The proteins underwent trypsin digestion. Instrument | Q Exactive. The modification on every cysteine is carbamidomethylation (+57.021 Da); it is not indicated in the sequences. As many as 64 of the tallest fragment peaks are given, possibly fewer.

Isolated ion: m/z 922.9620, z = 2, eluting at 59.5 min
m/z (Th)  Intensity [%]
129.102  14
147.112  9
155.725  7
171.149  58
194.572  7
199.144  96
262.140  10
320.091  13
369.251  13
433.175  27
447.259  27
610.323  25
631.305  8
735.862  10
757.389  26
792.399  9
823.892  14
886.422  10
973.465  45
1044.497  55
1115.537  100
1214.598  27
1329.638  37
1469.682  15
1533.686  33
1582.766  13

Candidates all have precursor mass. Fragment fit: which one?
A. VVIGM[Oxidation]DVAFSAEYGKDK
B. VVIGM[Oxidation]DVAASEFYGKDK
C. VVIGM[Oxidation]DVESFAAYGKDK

Answer: B
The b and y ions that match come to 14 for A, 17 for B and 13 for C.

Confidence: 99%
Fragment ions: 129.10 y(1)-18, 147.11 y(1), 171.15 a(2), 199.14 b(2), 262.14 y(2), 320.09 internal GM[Oxidation]D, 369.25 b(4), 433.18 internal IGM[Oxidation]D, 447.26 y(4), 610.32 y(5), 631.31 b(6), 757.39 y(6), 792.40 b(15)^2, 823.89 y(15)^2, 886.42 y(7), 973.47 y(8), 1044.50 y(9), 1115.54 y(10), 1214.60 y(11), 1329.64 y(12), 1533.69 y(14), 1582.77 y(15)-64